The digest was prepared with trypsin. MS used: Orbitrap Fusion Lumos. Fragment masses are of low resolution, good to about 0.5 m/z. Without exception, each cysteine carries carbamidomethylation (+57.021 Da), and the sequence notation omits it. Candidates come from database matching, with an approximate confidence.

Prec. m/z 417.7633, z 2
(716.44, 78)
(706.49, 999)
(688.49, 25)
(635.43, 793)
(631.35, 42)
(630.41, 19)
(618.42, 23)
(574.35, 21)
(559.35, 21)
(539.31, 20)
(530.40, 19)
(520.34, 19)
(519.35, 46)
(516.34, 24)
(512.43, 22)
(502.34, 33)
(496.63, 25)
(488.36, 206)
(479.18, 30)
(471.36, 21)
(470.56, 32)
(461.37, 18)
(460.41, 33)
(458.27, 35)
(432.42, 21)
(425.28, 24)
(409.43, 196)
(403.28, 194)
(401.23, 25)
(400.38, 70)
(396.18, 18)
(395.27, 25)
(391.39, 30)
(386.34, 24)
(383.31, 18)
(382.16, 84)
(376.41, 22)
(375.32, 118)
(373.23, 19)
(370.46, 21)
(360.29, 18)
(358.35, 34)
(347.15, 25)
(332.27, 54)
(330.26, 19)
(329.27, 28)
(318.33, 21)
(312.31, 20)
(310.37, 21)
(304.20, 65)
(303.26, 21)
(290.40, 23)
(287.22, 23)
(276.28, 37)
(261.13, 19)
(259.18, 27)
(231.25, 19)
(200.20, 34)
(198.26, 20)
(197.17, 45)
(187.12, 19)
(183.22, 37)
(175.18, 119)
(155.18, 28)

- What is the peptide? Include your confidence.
  KAFLVTR 0.99

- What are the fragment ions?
  y1 175.18
b2-NH3 183.22
b2 200.20
y2-NH3 259.18
y2 276.28
b3-H2O 329.27
y3 375.32
y3 iso1 376.41
b4 460.41
y4 488.36
b5 559.35
y5-NH3 618.42
y5 635.43
y6-H2O 688.49
y6 706.49

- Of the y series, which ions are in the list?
  y1, y2, y3, y4, y5 and y6.

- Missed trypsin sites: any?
  Yes; the enzyme missed 1, after K1.

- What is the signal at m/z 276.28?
  m/z 276.28 = y2; the last 2 residues (TR), charge 1+.

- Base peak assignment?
  The ion y6 gives the peak at m/z 706.49; it corresponds to the last 6 residues (AFLVTR), charge 1+.